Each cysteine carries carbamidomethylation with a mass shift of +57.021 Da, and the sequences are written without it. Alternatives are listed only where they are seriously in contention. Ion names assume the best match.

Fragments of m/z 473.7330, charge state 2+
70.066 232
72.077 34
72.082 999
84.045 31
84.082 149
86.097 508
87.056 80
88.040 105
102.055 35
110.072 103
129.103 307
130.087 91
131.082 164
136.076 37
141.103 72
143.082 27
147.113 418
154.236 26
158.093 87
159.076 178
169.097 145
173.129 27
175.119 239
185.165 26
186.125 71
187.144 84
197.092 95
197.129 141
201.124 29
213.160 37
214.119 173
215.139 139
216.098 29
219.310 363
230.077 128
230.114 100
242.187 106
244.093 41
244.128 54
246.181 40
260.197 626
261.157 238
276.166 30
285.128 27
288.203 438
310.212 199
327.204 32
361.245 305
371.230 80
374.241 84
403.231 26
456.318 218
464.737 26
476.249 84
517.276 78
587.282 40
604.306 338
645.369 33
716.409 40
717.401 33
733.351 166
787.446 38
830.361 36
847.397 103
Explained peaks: 72.082 = Imm-V; 84.045 = Imm-E-H2O; 86.097 = Imm-L/I; 87.056 = Imm-N; 88.040 = Imm-D; 102.055 = Imm-E; 158.093 = y1-NH3; 175.119 = y1; 186.125 = a2; 197.092 = b2-NH3; 214.119 = b2; 288.203 = y2; 403.231 = y3; 517.276 = y4; 587.282 = y5-NH3; 604.306 = y5; 733.351 = y6; 830.361 = y7-NH3; 847.397 = y7
Candidate: VNESNDLR, 0.99
Precursor mass error: -0.1 ppm
Bond coverage: 7 of 7
Protein: Ciz1 zinc finger protein, isoform A (Ciz1, Q9VT61)
Neutral mass: 945.451 Da
Stretches of unproven order: none

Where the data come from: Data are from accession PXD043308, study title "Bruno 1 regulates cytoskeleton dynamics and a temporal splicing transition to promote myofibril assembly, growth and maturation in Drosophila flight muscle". Organism(s): Drosophila melanogaster. Conditions of this sample: material: flight muscle. The proteins were cleaved with trypsin. Measured on Q Exactive HF (HCD).